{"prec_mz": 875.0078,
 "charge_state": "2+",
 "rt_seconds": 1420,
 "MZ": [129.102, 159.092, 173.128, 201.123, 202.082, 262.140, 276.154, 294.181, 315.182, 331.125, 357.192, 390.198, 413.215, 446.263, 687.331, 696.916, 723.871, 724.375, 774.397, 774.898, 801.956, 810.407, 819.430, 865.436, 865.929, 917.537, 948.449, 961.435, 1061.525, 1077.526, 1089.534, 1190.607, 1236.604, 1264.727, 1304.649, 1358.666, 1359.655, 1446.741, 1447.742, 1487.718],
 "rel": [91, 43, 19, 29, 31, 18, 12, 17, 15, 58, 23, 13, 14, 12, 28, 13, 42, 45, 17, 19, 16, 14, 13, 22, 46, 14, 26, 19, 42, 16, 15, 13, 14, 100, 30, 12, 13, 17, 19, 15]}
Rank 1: LGWKPHITLEKGLEK, probability 0.90
Mods: none | Calculated monoisotopic mass: 1747.9985 Da | Precursor error: +1.5 ppm | Explained intensity: 31% | Protein: UDP-glucuronate decarboxylase (Amuc_1726, B2UMI8) | Organism: Akkermansia muciniphila | Observed mass: 1748.001 Da | Stretches of unproven order: L1-W3, P5-I7, T8-K11, G12-L13
Peak labels:
- y1-H2O, 129.102
- W immonium, 159.092
- y2, 276.154
- b3, 357.192
- y4, 446.263
- y12++, 696.916
- b14++, 801.956
- y8, 917.537
- y11, 1264.727

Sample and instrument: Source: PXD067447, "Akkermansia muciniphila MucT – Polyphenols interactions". The biological source of the sample is Akkermansia muciniphila ATCC BAA-835. Experimental condition: strain: MucT (ATCC BAA-835); material: cells; medium: basal medium; treatment: vehicle control; time: 21 h. Protease: trypsin. Peptides were fragmented with HCD and the spectra were recorded on Orbitrap Exploris 480.